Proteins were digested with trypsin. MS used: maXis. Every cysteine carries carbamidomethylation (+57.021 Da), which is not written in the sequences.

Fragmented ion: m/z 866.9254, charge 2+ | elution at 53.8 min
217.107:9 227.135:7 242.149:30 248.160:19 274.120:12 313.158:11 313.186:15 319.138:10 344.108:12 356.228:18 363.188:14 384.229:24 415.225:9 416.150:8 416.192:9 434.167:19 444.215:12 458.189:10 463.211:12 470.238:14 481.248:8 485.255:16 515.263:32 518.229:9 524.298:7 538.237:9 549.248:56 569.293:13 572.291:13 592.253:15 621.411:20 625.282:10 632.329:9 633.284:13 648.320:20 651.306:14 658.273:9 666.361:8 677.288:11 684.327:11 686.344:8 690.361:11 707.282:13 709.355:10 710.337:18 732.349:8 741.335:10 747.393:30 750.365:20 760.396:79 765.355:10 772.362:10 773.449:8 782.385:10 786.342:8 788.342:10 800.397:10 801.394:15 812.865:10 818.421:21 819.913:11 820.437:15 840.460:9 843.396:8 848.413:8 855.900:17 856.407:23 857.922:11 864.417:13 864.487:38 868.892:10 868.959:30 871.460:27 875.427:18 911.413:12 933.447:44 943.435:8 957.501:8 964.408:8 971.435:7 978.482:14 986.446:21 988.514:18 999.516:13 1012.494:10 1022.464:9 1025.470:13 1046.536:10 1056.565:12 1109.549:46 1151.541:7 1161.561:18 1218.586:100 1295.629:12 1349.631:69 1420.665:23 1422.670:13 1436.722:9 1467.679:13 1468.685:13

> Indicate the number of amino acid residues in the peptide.
It has 18 residues.

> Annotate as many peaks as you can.
248.160 = y2 +TK | 363.188 = y3 +N(deam) | 549.248 = y5 +GE | 648.320 = y6 +V | 747.393 = y7 +V | 933.447 = y9 +AD | 1046.536 = y10 +L | 1161.561 = y11 +D | 1218.586 = y12 +G | 1349.631 = y13 +M | 1420.665 = y14 +A | 242.149 = b3 +AAV | 313.186 = b4 +A | 384.229 = b5 +A | 515.263 = b6 +M | 572.291 = b7 +G | 800.397 = b9 +DL | 986.446 = b11 +AD | 782.385 = b9-H2O | 1467.679 = b16-H2O | 1468.685 = b16-NH3 | 356.228 = a5 | 857.922 = prec-H2O 2+ | 274.120 = int AAM

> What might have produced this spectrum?
AAVAAMGDLADVVGEN(deam)TK
Estimated confidence: 98%

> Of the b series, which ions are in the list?
b3, b4, b5, b6, b7, b9 and b11.